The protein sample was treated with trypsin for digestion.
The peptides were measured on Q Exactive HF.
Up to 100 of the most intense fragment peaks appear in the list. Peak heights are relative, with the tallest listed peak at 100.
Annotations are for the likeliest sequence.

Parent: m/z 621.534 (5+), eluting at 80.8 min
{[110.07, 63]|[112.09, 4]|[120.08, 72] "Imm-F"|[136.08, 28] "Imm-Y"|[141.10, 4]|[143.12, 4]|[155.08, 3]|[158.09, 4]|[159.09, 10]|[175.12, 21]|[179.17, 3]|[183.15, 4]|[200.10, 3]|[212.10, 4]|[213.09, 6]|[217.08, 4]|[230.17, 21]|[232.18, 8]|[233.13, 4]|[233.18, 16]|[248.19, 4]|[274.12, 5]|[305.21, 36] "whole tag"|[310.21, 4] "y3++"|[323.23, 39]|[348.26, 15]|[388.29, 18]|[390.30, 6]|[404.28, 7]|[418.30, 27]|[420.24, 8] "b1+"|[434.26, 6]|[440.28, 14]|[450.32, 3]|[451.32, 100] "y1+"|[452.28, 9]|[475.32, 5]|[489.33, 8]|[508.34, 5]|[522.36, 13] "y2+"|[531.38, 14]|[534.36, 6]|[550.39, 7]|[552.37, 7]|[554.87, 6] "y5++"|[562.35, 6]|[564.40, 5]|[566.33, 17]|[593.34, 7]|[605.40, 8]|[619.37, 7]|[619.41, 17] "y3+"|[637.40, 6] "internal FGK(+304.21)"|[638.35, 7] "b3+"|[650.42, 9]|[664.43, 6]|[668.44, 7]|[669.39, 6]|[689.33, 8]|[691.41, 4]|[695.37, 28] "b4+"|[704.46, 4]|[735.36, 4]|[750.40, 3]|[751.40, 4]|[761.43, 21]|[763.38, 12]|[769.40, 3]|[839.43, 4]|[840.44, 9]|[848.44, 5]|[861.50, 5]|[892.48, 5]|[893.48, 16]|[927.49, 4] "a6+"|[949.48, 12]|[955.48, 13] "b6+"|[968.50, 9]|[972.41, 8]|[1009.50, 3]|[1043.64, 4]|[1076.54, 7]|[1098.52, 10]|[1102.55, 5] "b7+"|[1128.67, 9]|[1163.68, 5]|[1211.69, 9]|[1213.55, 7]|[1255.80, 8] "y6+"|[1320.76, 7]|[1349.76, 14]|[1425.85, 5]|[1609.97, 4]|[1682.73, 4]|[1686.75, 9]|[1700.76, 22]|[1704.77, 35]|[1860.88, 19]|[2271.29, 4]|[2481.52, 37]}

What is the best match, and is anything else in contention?
(+304.21)-DFAGPYFVSEDNMAFGK(+304.21)PAK(+304.21) - 99%

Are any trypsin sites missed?
Missed cleavages: none.

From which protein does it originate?
Transmembrane protein 222 (Tmem222, A0A8I6AIW6), residues 139 to 158.